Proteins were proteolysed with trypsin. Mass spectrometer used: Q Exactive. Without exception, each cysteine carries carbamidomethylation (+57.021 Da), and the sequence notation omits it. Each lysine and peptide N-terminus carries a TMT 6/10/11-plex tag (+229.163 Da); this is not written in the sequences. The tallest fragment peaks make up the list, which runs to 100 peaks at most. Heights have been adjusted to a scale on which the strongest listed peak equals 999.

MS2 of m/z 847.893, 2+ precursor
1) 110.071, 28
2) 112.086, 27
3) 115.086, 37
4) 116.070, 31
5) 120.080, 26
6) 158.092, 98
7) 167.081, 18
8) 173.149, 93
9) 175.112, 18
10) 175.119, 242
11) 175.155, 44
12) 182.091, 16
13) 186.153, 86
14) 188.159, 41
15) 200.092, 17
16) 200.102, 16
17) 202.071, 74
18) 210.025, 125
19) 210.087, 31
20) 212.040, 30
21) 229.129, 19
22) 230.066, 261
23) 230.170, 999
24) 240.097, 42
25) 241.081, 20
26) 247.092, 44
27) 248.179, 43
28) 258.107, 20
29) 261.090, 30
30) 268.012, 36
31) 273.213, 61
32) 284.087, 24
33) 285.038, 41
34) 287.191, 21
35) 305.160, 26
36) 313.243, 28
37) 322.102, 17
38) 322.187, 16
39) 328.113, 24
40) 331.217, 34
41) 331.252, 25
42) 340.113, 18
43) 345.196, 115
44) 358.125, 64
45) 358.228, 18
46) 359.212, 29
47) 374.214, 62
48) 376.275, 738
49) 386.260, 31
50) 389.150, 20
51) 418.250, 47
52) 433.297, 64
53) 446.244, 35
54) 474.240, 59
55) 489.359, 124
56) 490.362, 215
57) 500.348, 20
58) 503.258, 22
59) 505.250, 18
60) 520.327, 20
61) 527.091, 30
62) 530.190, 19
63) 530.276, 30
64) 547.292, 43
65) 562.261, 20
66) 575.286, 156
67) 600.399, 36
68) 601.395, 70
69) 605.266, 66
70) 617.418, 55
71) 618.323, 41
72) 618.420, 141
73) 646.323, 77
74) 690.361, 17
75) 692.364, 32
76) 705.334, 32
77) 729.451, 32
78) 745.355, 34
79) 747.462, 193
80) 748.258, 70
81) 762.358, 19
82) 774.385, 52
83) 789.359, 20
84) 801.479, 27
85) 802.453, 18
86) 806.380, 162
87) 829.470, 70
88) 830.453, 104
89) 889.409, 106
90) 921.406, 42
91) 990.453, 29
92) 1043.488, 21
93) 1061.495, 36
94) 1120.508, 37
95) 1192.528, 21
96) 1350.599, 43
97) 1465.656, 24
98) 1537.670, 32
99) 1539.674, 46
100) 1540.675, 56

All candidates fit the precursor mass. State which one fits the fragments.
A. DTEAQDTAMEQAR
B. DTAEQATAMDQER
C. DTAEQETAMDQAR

The peptide is DTEAQDTAMEQAR (A).

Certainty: 0.99
Labelled peaks:
| m/z | ion |
|---|---|
| 175.12 | y1 |
| 374.21 | y3 |
| 503.26 | y4 |
| 705.33 | y6 |
| 806.38 | y7 |
| 921.41 | y8 |
| 1120.51 | y10 |
| 1350.60 | y12 |
| 345.20 | b1 |
| 446.24 | b2 |
| 575.29 | b3 |
| 646.32 | b4 |
| 774.39 | b5 |
| 889.41 | b6 |
| 990.45 | b7 |
| 1061.50 | b8 |
| 1192.53 | b9 |
| 158.09 | y1-NH3 |
| 229.13 | y2-NH3 |
| 789.36 | y7-NH3 |
| 1043.49 | b8-H2O |
| 418.25 | a2 |
| 547.29 | a3 |
| 389.15 | MEQ internal |
| 112.09 | immonium R-NH3 |
| 230.17 | cleaved tag |